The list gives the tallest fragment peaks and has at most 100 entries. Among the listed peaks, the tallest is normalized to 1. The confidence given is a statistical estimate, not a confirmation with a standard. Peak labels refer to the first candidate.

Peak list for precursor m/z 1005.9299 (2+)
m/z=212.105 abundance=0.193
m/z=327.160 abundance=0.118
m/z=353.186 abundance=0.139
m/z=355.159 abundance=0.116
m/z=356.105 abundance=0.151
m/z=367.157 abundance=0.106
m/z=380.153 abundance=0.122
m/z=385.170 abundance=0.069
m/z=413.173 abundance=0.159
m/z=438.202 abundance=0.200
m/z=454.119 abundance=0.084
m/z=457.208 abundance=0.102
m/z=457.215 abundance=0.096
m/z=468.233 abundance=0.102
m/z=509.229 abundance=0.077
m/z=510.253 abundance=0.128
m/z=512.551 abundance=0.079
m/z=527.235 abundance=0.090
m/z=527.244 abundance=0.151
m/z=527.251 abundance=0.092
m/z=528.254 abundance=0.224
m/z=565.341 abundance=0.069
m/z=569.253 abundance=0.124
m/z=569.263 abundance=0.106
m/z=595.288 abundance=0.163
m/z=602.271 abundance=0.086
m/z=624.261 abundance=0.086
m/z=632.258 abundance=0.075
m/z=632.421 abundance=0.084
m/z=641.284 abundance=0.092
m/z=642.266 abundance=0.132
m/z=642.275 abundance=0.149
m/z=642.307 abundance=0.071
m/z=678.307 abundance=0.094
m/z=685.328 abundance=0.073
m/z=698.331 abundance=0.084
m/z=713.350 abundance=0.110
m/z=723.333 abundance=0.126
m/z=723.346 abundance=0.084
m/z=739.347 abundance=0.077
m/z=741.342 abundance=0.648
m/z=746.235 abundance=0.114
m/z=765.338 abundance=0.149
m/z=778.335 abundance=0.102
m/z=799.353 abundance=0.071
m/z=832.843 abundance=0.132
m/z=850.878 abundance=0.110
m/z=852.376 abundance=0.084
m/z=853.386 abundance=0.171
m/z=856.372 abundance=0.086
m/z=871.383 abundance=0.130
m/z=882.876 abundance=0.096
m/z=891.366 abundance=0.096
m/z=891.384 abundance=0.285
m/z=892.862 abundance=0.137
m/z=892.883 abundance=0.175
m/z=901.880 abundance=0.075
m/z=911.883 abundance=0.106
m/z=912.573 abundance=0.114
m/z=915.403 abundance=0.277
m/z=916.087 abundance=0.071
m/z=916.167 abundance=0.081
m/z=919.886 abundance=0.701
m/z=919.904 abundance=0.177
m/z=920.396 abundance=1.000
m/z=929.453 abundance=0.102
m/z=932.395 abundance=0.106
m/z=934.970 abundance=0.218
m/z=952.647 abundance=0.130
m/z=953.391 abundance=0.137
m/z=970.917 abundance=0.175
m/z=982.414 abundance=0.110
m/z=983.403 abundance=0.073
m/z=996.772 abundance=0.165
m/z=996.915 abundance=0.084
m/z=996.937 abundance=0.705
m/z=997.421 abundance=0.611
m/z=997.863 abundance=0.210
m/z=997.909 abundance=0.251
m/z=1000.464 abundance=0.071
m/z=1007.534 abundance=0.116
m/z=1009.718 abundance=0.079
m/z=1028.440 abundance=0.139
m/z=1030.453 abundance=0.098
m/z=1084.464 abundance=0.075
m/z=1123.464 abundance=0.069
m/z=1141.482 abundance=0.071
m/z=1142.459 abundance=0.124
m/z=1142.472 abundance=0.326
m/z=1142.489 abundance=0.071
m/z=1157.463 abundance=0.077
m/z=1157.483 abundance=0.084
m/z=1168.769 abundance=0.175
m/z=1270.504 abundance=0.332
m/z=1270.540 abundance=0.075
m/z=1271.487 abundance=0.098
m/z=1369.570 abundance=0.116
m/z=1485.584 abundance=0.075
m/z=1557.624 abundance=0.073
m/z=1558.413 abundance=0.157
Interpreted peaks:
| m/z | ion |
|---|---|
| 920.40 | y17++ M+1 |
| 919.89 | y17++ |
| 741.34 | b8 |
| 997.42 | precursor-NH3++ |
| 1270.50 | y11 |
| 891.38 | y16++ |
| 915.40 | b18++ |
| 438.20 | b5-H2O |
| 212.11 | b3-H2O |
| 595.29 | y4 |
| 527.24 | b6 |
| 642.28 | b7 |
| 1028.44 | b11 |
| 723.33 | b8-H2O |
| 327.16 | b4 |
| 355.16 | int. GPEA |
| 1369.57 | y12 |
| 713.35 | a8 |
| 850.88 | b17++ |
| 778.34 | y14++ |
| 882.88 | y16-NH3++ |
| 624.26 | b7-H2O |
| 852.38 | b9-H2O |
| 996.92 | precursor-H2O++ |
| 1157.48 | b12 |
| 509.23 | b6-H2O |
| 739.35 | y6 |
| 1084.46 | y9 |
| 983.40 | y8 |
| 1000.46 | a11 |
| 1141.48 | y10 |
| 1142.49 | y10 M+1 |
| 385.17 | int. TGPE |
| 1123.46 | y10-H2O |
Proposed sequence: ATGPEADVEGTEDGSQREY
How sure: confident
Other possibilities: none
Modifications: none
Formula: C81H123N23O37
Monoisotopic mass: 2009.8450 Da
Share of listed intensity explained: 44%
Backbone bonds with an ion: 15 of 18
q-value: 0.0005
Organism: Mus musculus
Measured neutral mass: 2009.845 Da
Stretches of unproven order: A1-T2, G14-S15, Q16-R17

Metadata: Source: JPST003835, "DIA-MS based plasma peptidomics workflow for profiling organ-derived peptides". Material from Mus musculus was analysed. The study builds a DIA-MS peptidomics workflow for mouse plasma, using organ-derived peptides to make empirical spectral libraries. Peptide extracts from plasma and eleven organs were acquired by DDA and DIA, used to build libraries, and then applied to plasma DIA data. The sample: material: plasma; extract: endogenous peptide extract. Enzyme: none (no digestion step). The mass spectrometer was timsTOF HT.